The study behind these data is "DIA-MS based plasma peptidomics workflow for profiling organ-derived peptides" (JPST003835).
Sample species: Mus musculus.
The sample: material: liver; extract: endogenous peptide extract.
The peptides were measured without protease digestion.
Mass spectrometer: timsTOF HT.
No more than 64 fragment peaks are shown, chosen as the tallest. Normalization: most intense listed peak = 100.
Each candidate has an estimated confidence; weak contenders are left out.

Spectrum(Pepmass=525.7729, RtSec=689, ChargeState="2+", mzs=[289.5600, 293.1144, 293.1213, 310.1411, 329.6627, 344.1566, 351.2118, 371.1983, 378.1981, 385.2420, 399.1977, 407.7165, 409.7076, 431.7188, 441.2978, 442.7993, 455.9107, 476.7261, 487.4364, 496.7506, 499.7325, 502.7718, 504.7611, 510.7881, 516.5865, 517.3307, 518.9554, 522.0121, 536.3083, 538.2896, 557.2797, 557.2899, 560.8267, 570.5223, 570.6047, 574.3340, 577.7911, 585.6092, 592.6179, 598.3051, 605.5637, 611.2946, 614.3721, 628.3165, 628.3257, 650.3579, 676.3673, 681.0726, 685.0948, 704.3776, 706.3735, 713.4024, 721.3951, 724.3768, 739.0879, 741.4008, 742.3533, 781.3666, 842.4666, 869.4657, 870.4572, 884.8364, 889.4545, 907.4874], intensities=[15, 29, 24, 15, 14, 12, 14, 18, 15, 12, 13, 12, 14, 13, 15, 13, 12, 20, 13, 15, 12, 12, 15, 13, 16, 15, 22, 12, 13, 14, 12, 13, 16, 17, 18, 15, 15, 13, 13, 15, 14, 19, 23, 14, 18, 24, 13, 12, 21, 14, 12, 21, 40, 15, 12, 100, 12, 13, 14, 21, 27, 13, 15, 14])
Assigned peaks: y2 +QY at 310.1411; y5 +RAL at 650.3579; y6 +A at 721.3951; b6 at 557.2797; b7 +A at 628.3165; b8 +L at 741.4008; b8(2+) at 371.1983; b9 +Q at 869.4657; y2-17 at 293.1144; y6-17 at 704.3776; y8-17 at 889.4545; b7-17 at 611.2946; b8-17 at 724.3768; a8 at 713.4024; internal-SGQA at 344.1566
Likeliest peptide: GSGQARALQY
Confidence in the match: secure, 99%
Mods: none; Error: +5.6 ppm; Intensity explained: 34%; Backbone bonds with an ion: 6 of 9; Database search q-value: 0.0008; Species: Mus musculus; Neutral mass: 1049.531 Da